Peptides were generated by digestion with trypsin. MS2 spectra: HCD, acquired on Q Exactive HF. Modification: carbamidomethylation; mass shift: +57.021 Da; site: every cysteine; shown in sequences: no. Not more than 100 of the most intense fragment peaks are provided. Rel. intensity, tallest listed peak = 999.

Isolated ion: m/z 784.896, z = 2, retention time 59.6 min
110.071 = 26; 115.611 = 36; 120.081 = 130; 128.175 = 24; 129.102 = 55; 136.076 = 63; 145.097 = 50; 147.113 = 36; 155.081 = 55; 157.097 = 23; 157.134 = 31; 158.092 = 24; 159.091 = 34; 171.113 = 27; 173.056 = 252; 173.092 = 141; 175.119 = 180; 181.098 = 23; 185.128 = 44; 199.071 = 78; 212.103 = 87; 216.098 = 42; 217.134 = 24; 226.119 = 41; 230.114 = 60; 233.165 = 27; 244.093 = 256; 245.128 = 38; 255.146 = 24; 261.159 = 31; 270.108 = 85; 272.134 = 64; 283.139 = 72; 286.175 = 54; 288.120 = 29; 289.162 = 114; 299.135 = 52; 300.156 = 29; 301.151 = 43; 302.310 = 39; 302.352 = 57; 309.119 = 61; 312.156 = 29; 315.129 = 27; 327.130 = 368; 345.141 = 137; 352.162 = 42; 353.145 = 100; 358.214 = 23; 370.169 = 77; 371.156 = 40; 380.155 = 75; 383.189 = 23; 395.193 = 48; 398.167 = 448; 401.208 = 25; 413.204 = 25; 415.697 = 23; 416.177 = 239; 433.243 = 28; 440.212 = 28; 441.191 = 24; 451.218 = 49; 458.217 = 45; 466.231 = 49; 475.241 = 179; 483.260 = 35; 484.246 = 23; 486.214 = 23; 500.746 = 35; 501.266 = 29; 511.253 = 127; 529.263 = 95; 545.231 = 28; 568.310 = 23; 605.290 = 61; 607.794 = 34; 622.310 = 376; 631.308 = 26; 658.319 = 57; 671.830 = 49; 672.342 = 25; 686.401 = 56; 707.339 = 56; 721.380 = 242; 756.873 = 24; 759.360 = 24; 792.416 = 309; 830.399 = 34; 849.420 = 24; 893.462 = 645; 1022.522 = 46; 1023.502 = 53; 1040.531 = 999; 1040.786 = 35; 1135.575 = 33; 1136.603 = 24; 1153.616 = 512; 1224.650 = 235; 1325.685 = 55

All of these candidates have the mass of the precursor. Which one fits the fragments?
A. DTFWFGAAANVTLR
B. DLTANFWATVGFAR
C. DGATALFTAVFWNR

Candidate C, DGATALFTAVFWNR. The b and y ion matches total 1 for A, 2 for B and 15 for C.

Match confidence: 0.99
Identified fragments:
ion	m/z
y_1	175.119
y_2	289.162
y_3	475.241
y_4	622.310
y_5	721.380
y_6	792.416
y_7	893.462
y_8	1040.531
y_9	1153.616
y_10	1224.650
b_2	173.056
b_3	244.093
b_4	345.141
b_5	416.177
b_6	529.263
y_1-NH3	158.092
y_2-NH3	272.134
y_3-NH3	458.217
y_8-H2O	1022.522
y_8-NH3	1023.502
y_9-H2O^2	568.310
b_4-H2O	327.130
b_5-H2O	398.167
b_6-H2O	511.253
b_7-H2O	658.319
b_9-H2O	830.399
a_3	216.098
a_6	501.266
int AT-CO	145.097
int AT-H2O	155.081
int AL-CO	157.134
int AV	171.113
int AT	173.092
int AL	185.128
int GAT-H2O	212.103
int GAT	230.114
int LF-CO	233.165
int LF	261.159
int TAL	286.175
int GATA	301.151
int TALF	433.243
F immonium	120.081
W immonium	159.091